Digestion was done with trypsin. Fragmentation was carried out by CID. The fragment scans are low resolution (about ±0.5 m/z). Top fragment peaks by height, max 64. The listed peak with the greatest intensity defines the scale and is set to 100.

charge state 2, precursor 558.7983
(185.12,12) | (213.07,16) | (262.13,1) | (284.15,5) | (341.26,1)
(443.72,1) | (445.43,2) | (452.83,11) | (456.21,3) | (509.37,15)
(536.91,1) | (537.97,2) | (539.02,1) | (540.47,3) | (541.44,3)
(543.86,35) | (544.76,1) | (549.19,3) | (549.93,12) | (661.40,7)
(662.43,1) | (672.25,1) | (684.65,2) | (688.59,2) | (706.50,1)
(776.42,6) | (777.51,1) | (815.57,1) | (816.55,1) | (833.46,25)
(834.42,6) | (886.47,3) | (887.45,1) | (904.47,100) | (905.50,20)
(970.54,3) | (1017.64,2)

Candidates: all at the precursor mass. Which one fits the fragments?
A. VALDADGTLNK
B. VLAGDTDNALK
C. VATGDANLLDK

B

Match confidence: firm, 99%
Peak labels: 661.40 y6, 776.42 y7, 833.46 y8, 904.47 y9, 452.83 y9^2+, 1017.64 y10, 509.37 y10^2+, 213.07 b2, 284.15 b3, 341.26 b4, 456.21 b5, 970.54 b10, 886.47 y9-H2O, 185.12 a2, 549.93 parent-H2O^2+, 662.43 y6 13C, 777.51 y7 13C, 834.42 y8 13C, 905.50 y9 13C